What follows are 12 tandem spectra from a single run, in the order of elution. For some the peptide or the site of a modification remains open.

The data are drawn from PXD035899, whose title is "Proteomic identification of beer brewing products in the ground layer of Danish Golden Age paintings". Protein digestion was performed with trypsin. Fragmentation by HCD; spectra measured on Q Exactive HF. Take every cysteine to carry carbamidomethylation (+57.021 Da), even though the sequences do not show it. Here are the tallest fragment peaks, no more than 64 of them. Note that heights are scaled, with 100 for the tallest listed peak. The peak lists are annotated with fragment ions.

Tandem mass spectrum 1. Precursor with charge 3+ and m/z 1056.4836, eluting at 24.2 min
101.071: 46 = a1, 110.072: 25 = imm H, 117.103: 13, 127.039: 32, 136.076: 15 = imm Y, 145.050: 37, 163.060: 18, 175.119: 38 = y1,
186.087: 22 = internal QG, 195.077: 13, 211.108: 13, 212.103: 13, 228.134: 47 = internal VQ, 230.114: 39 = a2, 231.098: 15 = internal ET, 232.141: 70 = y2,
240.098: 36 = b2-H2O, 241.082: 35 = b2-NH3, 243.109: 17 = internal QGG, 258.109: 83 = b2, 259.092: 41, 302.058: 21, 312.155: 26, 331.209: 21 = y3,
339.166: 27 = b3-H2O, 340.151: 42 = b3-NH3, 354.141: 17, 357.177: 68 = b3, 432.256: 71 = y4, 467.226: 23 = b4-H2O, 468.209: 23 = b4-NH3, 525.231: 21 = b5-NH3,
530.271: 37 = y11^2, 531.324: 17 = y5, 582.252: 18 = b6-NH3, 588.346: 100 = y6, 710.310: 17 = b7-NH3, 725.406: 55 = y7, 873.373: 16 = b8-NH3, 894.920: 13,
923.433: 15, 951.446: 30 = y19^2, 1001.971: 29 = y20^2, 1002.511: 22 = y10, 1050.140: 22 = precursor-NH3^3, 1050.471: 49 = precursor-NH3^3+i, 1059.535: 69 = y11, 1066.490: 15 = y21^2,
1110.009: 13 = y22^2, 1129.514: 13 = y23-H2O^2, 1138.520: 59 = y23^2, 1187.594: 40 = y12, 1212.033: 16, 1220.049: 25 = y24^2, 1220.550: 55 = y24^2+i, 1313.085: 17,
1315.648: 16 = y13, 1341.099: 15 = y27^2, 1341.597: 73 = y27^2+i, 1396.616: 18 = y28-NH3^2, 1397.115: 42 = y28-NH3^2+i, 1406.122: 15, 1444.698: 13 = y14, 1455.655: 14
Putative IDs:
- QEVQGGQYGSETGGSQQQ(+0.98)QQGGGYHGVTVGR isolated at M+2 (prob. 0.70)
- QEVQGGQYGSETGGSQ(+0.98)QQQQGGGYHGVTVGR isolated at M+2 (prob. 0.05)
- QEVQGGQYGSETGGSQQ(+0.98)QQQGGGYHGVTVGR isolated at M+2 (prob. 0.05)

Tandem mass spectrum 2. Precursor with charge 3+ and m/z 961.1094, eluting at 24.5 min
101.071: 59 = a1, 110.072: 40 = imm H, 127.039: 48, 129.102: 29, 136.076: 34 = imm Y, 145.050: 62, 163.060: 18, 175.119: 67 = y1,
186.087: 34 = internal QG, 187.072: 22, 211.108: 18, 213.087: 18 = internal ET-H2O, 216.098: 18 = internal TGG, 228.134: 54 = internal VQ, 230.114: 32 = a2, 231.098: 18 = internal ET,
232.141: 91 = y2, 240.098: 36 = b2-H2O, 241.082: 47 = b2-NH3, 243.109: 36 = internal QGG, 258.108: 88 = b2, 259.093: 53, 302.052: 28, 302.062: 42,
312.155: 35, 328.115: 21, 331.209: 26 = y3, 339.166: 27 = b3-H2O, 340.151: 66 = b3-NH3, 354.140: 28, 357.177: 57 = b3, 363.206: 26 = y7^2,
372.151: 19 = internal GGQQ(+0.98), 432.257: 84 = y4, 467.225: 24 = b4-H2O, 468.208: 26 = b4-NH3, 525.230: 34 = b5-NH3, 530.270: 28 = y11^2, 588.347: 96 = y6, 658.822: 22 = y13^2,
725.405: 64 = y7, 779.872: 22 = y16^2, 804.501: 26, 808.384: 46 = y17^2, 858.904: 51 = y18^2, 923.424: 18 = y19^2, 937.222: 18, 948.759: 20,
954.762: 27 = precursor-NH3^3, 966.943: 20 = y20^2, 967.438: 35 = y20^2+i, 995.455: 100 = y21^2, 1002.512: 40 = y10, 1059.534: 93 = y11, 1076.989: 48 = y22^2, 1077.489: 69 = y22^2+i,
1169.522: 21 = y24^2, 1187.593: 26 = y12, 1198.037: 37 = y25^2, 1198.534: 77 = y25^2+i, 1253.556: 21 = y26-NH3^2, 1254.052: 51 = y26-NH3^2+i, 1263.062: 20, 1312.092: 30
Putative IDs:
- QEVQGGQYGSETGGGQQ(+0.98)QGGGYHGVTVGR isolated at M+2 (prob. 0.75)
- QEVQGGQYGSETGGGQ(+0.98)QQGGGYHGVTVGR isolated at M+2 (prob. 0.10)
Protein: Bifunctional inhibitor/plant lipid transfer protein/seed storage helical domain-containing protein (CFC21_012926, A0A3B5ZZS1)
Protein positions: 135-163

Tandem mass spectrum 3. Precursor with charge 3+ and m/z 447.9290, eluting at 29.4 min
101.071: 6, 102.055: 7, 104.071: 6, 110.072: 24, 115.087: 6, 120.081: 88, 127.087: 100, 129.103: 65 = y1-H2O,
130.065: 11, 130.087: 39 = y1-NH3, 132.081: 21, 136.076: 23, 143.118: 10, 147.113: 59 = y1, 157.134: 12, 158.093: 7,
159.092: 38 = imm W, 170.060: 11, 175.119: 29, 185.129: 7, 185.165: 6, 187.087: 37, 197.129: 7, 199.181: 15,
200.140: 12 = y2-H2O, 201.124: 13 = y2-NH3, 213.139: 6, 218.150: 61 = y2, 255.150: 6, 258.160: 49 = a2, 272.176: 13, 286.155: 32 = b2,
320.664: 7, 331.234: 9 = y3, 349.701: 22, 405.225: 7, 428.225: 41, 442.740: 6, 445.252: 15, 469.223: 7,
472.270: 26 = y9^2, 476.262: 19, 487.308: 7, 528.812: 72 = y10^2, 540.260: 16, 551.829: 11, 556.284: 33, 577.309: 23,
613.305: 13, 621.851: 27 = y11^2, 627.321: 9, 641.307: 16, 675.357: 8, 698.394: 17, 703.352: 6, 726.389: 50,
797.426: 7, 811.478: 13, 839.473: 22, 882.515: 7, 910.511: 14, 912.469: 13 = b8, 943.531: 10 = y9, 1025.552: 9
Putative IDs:
- VWLAGRN(+0.98)NVIAK (prob. 0.50)
- VWLAGRNN(+0.98)VIAK (prob. 0.45)
The doubt is over which residue is modified.

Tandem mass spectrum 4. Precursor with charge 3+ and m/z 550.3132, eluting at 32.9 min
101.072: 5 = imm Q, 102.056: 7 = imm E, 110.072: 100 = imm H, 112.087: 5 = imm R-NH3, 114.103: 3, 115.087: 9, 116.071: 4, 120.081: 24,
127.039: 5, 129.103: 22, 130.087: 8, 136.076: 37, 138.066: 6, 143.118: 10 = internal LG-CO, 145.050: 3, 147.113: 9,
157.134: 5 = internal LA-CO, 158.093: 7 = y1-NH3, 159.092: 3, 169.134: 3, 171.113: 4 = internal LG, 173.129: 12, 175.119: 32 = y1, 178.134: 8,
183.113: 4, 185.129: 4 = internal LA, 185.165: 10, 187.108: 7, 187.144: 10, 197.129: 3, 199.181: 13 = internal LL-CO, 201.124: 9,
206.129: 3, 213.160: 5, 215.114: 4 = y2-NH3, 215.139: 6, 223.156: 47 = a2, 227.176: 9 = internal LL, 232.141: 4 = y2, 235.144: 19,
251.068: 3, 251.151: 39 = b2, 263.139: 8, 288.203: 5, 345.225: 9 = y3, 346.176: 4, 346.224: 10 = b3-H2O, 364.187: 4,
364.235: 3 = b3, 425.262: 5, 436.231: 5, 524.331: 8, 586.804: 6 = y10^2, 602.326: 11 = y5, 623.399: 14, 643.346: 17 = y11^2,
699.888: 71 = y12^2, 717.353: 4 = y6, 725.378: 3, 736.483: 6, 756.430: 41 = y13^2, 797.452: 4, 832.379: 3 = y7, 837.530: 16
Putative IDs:
- HLLLAIRN(+0.98)DQELGR (prob. 0.98)
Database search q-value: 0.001
Residues whose order the peaks leave open: A5-R7, Q10-E11

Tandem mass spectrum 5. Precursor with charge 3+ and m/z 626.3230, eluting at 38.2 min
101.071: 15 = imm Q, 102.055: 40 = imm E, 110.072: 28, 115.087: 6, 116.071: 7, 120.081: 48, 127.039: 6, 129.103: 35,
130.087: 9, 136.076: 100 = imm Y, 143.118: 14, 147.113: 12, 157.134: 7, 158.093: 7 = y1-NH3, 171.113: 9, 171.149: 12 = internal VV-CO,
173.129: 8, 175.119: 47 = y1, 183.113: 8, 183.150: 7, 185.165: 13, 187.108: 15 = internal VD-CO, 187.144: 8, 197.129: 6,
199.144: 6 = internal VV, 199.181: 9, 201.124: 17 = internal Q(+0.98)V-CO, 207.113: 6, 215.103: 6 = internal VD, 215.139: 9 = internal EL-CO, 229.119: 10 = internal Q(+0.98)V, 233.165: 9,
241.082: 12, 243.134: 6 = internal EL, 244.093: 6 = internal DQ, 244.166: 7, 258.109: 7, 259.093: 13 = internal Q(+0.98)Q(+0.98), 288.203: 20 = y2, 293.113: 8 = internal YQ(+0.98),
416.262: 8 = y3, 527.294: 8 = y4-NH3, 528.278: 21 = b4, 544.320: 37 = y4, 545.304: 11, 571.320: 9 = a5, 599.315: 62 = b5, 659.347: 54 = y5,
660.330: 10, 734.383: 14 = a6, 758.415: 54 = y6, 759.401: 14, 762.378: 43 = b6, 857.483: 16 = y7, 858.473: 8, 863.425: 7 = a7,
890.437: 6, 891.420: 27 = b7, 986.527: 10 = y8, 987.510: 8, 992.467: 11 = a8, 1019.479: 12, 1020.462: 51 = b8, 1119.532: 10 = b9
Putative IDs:
- RELEAYQ(+0.98)Q(+0.98)VVDQQLR (prob. 0.99)
Residues whose order the peaks leave open: R1-E4

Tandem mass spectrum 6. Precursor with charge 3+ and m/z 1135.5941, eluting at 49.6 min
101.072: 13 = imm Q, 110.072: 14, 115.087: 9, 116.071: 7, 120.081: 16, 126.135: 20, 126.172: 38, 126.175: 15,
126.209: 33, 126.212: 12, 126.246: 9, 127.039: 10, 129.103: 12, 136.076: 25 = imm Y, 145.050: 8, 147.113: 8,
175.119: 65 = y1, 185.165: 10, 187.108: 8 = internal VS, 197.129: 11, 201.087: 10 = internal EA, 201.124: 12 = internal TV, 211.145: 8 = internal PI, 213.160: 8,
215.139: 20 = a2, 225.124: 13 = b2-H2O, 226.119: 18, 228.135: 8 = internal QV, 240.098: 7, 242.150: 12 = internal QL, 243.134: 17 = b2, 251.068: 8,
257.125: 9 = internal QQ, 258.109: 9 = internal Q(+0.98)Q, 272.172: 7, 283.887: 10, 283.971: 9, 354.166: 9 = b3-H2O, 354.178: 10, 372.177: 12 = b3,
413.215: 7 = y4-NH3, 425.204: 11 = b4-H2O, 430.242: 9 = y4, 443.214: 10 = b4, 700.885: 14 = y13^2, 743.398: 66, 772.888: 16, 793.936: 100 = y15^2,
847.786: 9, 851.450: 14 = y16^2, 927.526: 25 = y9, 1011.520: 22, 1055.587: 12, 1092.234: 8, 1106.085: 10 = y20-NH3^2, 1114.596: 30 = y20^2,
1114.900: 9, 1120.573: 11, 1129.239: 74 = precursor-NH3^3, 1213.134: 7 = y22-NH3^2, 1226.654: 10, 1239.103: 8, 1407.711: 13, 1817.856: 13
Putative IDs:
- ELEAYQQVVDQ(+0.98)QLRDVSPGYRPITVSPGTR isolated at M+2 (prob. 0.40)
- ELEAYQQVVDQQ(+0.98)LRDVSPGYRPITVSPGTR isolated at M+2 (prob. 0.40)
- ELEAYQQVVDQQLRDVSPGYRPITVSPGTR isolated at M+3 (prob. 0.05)
The 1 Da shift has two readings: isotope or deamidation.

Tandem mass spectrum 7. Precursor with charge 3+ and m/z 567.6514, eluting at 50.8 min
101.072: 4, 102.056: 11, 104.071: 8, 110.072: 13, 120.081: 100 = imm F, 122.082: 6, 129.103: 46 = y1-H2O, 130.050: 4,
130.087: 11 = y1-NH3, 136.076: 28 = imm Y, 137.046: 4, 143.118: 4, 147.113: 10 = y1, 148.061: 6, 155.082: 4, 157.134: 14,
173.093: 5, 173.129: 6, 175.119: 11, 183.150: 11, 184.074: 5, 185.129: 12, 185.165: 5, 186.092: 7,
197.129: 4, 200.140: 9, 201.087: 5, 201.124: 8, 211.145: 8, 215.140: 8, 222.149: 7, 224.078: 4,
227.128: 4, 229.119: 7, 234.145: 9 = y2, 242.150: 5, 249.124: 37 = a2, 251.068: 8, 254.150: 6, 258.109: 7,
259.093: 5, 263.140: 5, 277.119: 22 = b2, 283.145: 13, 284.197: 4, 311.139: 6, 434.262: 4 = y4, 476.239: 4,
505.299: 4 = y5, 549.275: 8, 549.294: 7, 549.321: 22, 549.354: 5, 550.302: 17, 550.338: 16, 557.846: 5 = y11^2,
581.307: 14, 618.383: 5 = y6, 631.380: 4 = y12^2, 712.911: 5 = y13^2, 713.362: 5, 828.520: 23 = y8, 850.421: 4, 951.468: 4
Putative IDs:
- FQ(+0.98)YFSAKPLLASLSK (prob. 0.90)
Residues whose order the peaks leave open: F1-Q2, S5-K7, P8-L9, S12-L13

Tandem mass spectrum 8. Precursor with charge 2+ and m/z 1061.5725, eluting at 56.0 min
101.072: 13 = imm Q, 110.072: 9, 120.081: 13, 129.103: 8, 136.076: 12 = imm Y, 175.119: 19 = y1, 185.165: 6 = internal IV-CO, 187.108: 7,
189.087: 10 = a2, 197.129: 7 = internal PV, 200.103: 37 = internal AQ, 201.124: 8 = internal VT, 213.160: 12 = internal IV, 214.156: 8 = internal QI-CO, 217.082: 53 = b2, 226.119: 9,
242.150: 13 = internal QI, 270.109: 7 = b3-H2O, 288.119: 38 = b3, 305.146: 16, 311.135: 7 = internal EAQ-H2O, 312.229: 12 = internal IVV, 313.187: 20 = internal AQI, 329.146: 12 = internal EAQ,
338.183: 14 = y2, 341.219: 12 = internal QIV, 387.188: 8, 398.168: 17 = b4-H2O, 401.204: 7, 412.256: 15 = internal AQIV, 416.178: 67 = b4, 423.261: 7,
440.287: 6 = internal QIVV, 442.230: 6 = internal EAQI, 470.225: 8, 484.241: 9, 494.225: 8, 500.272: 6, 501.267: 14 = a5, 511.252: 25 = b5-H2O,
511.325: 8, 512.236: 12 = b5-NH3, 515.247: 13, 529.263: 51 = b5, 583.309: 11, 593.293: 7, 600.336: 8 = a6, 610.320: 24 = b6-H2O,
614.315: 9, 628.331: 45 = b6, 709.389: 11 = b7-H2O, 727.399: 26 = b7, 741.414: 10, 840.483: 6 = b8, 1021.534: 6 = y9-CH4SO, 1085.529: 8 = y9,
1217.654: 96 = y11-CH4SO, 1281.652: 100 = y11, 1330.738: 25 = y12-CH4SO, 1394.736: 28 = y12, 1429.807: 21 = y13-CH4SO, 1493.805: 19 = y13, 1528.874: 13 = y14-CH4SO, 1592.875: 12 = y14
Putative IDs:
- SEAQIVVLPVGTIVTM(+15.99)EYR isolated at M+1 (prob. 0.99)
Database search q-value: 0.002
Residues whose order the peaks leave open: S1-E2, P9-V10, G11-E17

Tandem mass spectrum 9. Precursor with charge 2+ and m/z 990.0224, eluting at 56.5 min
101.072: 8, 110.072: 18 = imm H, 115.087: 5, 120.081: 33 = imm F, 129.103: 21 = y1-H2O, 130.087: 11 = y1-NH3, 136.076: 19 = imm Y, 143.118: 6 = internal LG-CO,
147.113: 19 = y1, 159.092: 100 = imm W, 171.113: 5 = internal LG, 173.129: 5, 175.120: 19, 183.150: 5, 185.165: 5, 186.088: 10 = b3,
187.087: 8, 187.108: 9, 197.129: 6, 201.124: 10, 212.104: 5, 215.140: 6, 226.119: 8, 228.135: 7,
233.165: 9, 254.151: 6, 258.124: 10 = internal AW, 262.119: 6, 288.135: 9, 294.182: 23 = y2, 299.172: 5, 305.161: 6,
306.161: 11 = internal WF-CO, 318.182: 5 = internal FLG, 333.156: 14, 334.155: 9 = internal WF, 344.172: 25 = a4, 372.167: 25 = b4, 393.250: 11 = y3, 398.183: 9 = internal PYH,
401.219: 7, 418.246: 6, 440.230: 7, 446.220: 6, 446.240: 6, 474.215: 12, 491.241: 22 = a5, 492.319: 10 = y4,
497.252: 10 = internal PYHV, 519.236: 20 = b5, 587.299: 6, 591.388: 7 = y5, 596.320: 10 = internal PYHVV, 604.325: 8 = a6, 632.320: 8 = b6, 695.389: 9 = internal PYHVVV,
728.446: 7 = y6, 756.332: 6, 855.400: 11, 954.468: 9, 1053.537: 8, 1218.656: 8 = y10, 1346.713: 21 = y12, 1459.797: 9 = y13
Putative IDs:
- GGAWFLGATEPYHVVVFK isolated at M+1 (prob. 0.99)
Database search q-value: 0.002
Residues whose order the peaks leave open: G1-A3, G7-A8, T9-Y12

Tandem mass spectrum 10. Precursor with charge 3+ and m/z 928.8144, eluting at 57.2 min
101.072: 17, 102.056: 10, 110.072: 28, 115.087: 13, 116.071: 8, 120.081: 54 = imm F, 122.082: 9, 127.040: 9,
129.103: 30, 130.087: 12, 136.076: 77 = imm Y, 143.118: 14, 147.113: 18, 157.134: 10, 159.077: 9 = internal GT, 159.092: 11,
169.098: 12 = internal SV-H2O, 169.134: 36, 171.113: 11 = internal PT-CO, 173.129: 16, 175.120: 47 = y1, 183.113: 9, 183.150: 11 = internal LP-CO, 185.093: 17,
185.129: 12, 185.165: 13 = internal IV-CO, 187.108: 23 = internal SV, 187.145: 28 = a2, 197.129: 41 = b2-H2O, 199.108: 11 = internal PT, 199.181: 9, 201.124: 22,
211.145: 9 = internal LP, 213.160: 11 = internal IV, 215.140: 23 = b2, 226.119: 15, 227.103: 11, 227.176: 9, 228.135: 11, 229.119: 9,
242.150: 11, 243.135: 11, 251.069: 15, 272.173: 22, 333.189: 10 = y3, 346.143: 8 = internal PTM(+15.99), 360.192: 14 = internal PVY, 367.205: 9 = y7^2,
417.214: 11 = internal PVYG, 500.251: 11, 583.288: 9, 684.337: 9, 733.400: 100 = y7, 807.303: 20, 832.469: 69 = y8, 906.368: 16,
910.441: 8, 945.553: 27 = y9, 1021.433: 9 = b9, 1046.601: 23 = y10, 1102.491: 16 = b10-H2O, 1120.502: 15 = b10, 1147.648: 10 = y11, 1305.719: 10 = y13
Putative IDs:
- TLPTM(+15.99)CSVN(+0.98)VPVYGTTTIVPFGVGTR (prob. 0.90)
Residues whose order the peaks leave open: T1-L2, P3-N9, P11-Y13, G14-T15, P20-V23, G24-T25

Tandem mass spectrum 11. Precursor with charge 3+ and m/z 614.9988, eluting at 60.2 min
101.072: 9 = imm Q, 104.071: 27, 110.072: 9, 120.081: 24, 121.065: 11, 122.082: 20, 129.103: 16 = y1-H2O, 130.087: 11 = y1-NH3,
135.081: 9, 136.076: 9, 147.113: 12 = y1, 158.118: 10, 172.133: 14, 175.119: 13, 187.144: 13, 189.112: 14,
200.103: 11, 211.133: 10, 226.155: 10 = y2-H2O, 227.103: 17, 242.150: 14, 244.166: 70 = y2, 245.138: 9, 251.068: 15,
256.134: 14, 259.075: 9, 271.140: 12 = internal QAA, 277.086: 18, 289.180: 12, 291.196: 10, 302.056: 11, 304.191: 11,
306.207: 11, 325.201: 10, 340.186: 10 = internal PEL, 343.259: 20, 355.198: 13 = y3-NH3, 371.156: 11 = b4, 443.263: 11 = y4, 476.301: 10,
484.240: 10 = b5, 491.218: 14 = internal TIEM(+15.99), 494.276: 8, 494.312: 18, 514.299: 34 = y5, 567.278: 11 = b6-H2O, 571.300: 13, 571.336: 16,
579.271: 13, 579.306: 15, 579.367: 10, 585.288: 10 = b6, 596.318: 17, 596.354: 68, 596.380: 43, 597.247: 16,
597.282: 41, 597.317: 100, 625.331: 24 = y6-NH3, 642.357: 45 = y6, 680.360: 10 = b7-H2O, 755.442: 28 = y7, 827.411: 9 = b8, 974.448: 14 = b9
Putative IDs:
- SGPELTIEM(+15.99)ILQAAQPK isolated at M+1 (prob. 0.99)
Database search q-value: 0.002
Residues whose order the peaks leave open: S1-E4, I7-E8, A14-Q15

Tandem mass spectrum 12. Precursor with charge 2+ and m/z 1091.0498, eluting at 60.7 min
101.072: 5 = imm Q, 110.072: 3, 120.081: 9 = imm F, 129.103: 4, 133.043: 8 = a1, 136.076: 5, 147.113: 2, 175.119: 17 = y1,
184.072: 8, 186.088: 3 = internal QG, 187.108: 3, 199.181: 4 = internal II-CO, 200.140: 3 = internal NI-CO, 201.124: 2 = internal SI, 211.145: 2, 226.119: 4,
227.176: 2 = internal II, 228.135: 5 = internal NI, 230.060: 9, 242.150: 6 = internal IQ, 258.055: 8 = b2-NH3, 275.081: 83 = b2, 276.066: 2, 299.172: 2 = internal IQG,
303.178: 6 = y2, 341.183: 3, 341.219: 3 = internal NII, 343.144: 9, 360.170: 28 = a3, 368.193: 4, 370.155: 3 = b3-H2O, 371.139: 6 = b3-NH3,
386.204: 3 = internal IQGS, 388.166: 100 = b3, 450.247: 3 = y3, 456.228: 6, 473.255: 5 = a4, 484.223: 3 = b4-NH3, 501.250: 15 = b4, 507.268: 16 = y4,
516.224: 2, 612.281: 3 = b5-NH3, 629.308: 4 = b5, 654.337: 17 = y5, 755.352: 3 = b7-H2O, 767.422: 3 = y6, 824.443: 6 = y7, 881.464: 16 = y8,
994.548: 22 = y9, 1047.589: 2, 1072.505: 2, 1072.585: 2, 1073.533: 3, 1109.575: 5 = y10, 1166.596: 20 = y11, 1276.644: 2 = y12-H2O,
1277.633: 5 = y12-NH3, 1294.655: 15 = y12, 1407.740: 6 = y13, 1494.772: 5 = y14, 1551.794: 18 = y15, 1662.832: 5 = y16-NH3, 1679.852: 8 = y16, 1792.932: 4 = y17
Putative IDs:
- CNIIQGSIQGDLGGIFGFQR isolated at M+1 (prob. 0.45)
- CNIIQGSIQGDIGGIFGFQR isolated at M+1 (prob. 0.45)
The sequence fits with Ile and with Leu.